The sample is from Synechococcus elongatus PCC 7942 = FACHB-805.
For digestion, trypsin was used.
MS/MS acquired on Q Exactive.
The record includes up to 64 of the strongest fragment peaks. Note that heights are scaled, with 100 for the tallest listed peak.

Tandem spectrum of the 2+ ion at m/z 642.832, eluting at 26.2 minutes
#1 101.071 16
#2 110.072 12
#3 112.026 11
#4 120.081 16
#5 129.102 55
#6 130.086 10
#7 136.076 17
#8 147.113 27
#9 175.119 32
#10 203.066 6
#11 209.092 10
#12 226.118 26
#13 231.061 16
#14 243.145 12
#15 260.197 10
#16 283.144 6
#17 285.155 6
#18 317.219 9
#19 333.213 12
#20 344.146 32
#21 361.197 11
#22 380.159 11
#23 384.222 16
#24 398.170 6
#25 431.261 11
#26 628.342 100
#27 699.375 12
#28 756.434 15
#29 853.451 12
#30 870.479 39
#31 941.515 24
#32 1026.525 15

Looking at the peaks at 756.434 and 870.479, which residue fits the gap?
The peaks are 114.045 apart, matching asparagine (N) with residue mass 114.043.

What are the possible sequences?
DDLANKPENIR, 0.99

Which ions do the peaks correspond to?
* 175.119 = y1
* 203.066 = a2
* 231.061 = b2
* 243.145 = NK internal
* 344.146 = b3
* 628.342 = y5
* 756.434 = y6
* 853.451 = y7-NH3
* 870.479 = y7
* 941.515 = y8

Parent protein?
Elongation factor Ts (tsf, Q31K58), residues 132 to 142.

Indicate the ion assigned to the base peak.
That peak, m/z 628.342, is y5: the last 5 residues (PENIR), charge 1+.